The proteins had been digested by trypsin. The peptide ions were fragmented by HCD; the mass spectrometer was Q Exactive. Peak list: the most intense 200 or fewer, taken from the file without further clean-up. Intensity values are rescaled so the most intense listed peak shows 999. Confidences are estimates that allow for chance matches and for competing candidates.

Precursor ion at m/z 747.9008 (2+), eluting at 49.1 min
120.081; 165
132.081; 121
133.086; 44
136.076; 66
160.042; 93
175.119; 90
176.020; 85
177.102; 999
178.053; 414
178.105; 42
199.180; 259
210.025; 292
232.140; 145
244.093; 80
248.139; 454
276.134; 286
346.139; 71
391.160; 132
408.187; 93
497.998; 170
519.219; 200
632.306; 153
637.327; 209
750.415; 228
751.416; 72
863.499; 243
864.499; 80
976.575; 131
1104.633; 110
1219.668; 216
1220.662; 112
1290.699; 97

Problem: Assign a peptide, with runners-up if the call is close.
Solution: [+57.0215]-FADQLIIYLEGR [fairly high]

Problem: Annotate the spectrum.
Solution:
imm. F: 120.081
imm. Y: 136.076
y1: 175.119
a1: 177.102
a1 iso1: 178.105
y2: 232.140
internal DQ: 244.093
a2: 248.139
b2: 276.134
b3: 391.160
b4: 519.219
b5: 632.306
y5: 637.327
y6: 750.415
y6 iso1: 751.416
y7: 863.499
y7 iso1: 864.499
y8: 976.575
y9: 1104.633
y10: 1219.668
y10 iso1: 1220.662
y11: 1290.699